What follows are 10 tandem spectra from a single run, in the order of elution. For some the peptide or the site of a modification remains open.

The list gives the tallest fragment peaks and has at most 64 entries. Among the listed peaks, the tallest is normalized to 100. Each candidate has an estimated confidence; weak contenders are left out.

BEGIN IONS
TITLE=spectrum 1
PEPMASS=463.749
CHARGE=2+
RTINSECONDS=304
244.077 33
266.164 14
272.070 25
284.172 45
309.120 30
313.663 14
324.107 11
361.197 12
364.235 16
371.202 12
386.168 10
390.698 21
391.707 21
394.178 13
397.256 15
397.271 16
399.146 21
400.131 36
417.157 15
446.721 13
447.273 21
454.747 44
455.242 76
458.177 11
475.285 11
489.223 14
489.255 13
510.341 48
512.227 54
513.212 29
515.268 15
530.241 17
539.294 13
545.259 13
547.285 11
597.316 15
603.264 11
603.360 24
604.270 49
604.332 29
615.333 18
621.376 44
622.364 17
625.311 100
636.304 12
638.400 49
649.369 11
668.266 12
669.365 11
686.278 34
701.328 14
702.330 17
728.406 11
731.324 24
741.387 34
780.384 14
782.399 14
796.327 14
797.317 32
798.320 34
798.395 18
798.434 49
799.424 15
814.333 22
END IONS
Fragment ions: 625.311 b5-18 | 455.242 precursor-17^2 | 512.227 b4-18 | 798.434 y6 | 638.400 y5 | 510.341 y4 | 284.172 y2 | 454.747 precursor-18^2 | 621.376 y5-17 | 400.131 b3-17 | 513.212 b4-17 | 272.070 b2-17 | 399.146 b3-18 | 390.698 b6^2 | 530.241 b4 | 364.235 LLH internal | 515.268 C(cam)QLL internal | 417.157 b3 | 397.256 y3 | 780.384 b6 | 266.164 y2-18
Best hit: QC(cam)QLLHK - high
Calculated mass: 925.4804 Da
Matched intensity: 49%
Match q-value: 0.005

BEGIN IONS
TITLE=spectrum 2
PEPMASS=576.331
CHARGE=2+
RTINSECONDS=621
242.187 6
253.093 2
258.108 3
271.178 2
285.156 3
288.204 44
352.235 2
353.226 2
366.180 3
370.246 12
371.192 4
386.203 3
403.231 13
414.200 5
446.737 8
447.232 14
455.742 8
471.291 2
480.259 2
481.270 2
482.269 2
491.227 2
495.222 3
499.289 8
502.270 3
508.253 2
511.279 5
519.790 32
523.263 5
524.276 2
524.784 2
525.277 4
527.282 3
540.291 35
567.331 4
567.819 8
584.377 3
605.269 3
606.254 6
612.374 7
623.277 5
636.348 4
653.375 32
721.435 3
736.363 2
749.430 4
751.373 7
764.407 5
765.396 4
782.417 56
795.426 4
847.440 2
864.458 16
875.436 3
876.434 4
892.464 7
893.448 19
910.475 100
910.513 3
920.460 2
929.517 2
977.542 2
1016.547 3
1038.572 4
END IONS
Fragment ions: 910.475 y7 | 782.417 y6 | 288.204 y2 | 540.291 y4 | 519.790 y8^2 | 653.375 y5 | 893.448 y7-17 | 864.458 b7 | 447.232 y7-17^2 | 403.231 y3 | 370.246 b3 | 446.737 y7-18^2 | 455.742 y7^2 | 499.289 b4 | 567.819 precursor-17^2 | 612.374 b5 | 892.464 y7-18 | 242.187 b2 | 523.263 y4-17 | 764.407 y6-18 | 511.279 y8-17^2 | 1038.572 y8 | 749.430 b6 | 567.331 precursor-18^2 | 765.396 y6-17 | 636.348 y5-17 | 371.192 QEI internal | 584.377 a5 | 721.435 a6 | 258.108 QE internal | 366.180 IHD internal | 386.203 y3-17 | 495.222 EIHD internal | 352.235 b3-18 | 471.291 a4 | 271.178 y2-17 | 508.253 QEIH internal | 847.440 b7-17 | 253.093 HD internal | 977.542 b8
Best hit: LKQEIHDLR - very high
Calculated mass: 1150.6459 Da
Matched intensity: 87%
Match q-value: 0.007

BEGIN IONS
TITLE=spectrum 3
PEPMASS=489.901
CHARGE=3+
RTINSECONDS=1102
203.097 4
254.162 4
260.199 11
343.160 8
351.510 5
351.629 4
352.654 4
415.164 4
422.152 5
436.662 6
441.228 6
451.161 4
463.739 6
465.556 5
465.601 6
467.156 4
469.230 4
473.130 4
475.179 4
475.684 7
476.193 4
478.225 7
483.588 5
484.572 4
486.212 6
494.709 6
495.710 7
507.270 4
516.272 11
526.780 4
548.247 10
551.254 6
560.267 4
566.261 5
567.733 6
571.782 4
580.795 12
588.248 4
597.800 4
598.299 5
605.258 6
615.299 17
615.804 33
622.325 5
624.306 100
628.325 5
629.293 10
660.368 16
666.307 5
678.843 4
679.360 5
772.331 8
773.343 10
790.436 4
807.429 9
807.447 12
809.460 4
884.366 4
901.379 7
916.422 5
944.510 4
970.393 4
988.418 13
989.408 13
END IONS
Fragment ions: 624.306 y10^2 | 615.804 y10-17^2 | 615.299 y10-18^2 | 660.368 y5 | 580.795 y9^2 | 260.199 y2 | 516.272 y8^2 | 548.247 FRED internal | 807.429 y6 | 463.739 y7-18^2 | 571.782 y9-18^2 | 944.510 y7 | 507.270 y8-18^2
Best hit: GYSESHFREDLK - very high
Calculated mass: 1466.6790 Da
Matched intensity: 45%
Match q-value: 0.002

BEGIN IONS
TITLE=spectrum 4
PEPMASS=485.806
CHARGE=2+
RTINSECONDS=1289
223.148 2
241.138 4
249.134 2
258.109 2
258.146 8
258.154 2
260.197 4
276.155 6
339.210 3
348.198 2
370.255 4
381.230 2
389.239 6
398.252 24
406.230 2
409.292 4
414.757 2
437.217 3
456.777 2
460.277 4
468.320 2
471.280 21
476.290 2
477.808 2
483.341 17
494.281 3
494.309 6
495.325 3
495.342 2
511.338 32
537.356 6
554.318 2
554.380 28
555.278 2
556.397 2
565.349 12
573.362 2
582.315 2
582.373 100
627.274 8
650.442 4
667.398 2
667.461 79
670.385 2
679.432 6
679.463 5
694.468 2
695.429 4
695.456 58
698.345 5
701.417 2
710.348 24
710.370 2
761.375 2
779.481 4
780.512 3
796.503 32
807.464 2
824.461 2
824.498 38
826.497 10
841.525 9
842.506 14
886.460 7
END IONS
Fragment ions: 582.373 b5 | 667.461 a6 | 695.456 b6 | 824.498 b7 | 796.503 a7 | 511.338 b4 | 554.380 a5 | 398.252 b3 | 483.341 a4 | 565.349 b5-17 | 258.146 y2-18 | 389.239 y3 | 276.155 y2 | 494.309 b4-17 | 460.277 y4 | 370.255 a3 | 573.362 y5 | 701.417 y6 | 807.464 b7-17
Best hit: RIQLAIEK - high
Calculated mass: 969.5971 Da
Matched intensity: 70%
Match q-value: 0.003

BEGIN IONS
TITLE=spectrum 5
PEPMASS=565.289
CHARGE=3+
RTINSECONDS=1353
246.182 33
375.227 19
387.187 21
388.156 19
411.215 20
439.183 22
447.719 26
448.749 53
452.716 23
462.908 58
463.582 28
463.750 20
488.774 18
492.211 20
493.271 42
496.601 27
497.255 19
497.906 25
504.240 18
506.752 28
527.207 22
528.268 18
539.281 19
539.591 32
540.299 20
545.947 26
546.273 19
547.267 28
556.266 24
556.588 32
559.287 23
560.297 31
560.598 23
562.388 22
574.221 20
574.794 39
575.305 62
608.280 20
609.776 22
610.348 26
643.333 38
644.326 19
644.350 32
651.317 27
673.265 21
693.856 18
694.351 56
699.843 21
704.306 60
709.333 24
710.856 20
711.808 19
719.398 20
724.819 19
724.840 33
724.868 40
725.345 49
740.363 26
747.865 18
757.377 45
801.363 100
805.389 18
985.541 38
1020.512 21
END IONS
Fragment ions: 462.908 y11^3 | 725.345 b12^2 M+1 | 757.377 y6-18 | 493.271 y8^2 | 574.794 y9^2 | 643.333 y10^2 | 985.541 y8 | 246.182 y2 | 724.840 b12^2 | 651.317 b11-18^2 | 740.363 PIERDE internal | 709.333 b6 | 559.287 precursor-18^3 | 375.227 y3 | 546.273 b5 | 693.856 y11^2
Best hit: (pyro)-QPVTHYPIERDEVK - moderate

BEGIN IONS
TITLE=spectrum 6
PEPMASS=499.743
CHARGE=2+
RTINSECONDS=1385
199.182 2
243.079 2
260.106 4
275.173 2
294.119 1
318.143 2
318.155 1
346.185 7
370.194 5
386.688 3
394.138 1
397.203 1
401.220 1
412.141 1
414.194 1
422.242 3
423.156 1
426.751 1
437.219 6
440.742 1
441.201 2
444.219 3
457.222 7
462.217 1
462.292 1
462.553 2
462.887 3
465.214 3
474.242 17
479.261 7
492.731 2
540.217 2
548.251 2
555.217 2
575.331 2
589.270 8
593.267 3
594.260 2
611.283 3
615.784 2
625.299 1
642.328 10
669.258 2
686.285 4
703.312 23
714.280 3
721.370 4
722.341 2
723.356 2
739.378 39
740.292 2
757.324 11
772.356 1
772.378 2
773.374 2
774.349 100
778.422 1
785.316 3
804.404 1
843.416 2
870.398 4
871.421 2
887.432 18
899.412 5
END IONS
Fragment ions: 739.378 y6 | 642.328 y5 | 479.261 y4 | 370.194 y6^2 | 899.412 y7 | 260.106 b2 | 465.214 PYGF internal | 422.242 y3 | 318.143 PYG internal | 275.173 y2 | 625.299 y5-17
Best hit: VC(cam)PYGFQK - very high
Calculated mass: 997.4691 Da
Matched intensity: 22%
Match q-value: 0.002

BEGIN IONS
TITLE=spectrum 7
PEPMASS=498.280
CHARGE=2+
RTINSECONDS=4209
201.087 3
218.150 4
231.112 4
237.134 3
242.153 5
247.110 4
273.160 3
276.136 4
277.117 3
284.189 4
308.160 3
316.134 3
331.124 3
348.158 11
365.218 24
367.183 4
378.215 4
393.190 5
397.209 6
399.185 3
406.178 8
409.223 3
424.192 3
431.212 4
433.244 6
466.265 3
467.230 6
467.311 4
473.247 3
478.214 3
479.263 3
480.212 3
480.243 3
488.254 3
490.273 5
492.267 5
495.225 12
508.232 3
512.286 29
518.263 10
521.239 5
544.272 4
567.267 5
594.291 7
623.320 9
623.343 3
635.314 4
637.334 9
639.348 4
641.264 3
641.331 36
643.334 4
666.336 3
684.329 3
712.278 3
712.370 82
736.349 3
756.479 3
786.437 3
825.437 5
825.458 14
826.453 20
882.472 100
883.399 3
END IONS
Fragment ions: 882.472 y8 | 712.370 y6 | 641.331 y5 | 512.286 y4 | 365.218 y3 | 825.458 y7 | 495.225 AEFF internal | 348.158 AEF internal | 623.320 y5-18 | 242.153 GLA internal | 218.150 y2 | 277.117 EF internal | 201.087 AE internal | 466.265 b5-18
Best hit: LGLAEFFAK - very high
Calculated mass: 994.5488 Da
Matched intensity: 60%
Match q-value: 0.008

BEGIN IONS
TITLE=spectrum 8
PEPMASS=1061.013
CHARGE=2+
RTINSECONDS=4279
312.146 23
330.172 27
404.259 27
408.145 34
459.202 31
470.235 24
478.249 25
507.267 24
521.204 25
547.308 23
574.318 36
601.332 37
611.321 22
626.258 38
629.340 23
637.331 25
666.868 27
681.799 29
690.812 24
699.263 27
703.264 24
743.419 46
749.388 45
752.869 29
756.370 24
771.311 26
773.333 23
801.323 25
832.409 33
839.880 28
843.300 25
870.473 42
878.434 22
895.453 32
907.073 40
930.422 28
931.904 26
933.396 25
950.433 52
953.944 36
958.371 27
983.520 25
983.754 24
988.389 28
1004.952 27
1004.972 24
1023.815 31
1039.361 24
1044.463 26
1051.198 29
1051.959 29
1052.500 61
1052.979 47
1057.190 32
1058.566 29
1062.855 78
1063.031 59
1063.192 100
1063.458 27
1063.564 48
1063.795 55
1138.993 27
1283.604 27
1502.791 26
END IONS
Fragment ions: 1052.500 precursor-17^2 | 950.433 y7 | 601.332 a5 | 953.944 y14^2 | 681.799 y10-17^2 | 404.259 y3 | 330.172 b3 | 933.396 y7-17 | 629.340 b5 | 611.321 b5-18
Best hit: TIDLWLKWDQC(cam)EETRK - very low

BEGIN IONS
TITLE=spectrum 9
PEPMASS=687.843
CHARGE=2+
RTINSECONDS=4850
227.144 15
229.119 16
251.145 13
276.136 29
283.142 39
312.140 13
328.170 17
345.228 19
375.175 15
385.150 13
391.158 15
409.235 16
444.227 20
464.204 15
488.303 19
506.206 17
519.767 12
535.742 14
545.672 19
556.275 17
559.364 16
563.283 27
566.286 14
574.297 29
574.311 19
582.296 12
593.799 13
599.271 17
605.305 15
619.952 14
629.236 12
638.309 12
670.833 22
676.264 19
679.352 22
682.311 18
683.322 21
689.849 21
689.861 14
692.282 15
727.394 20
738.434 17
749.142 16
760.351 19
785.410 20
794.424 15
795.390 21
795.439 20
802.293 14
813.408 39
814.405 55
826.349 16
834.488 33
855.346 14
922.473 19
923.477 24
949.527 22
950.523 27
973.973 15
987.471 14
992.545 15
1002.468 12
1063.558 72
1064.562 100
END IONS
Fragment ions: 1064.562 y8 | 283.142 a2 | 834.488 y6 | 949.527 y7 | 559.364 y4 | 409.235 y6-17^2 | 605.305 y9-18^2
Best hit: FYDDFQWILK - low

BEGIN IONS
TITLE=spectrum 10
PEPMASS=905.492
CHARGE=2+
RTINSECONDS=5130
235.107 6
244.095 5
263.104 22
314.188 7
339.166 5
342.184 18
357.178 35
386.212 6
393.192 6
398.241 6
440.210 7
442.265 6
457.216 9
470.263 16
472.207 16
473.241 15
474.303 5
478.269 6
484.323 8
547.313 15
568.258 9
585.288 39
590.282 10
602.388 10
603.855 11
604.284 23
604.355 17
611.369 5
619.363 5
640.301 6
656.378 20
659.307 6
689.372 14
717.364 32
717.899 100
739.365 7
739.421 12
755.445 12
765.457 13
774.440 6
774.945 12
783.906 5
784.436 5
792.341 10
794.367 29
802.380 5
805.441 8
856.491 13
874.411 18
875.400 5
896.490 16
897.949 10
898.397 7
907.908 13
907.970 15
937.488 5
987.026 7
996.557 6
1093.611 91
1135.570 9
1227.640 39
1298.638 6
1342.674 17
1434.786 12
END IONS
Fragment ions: nothing assigned
Best hit: not identified

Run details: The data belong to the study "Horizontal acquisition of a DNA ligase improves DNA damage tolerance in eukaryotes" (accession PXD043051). Species sampled: Adineta vaga. Conditions of this sample: material: whole animal soluble protein extract. Peptides were produced with trypsin as the protease. Acquisition instrument: timsTOF Pro.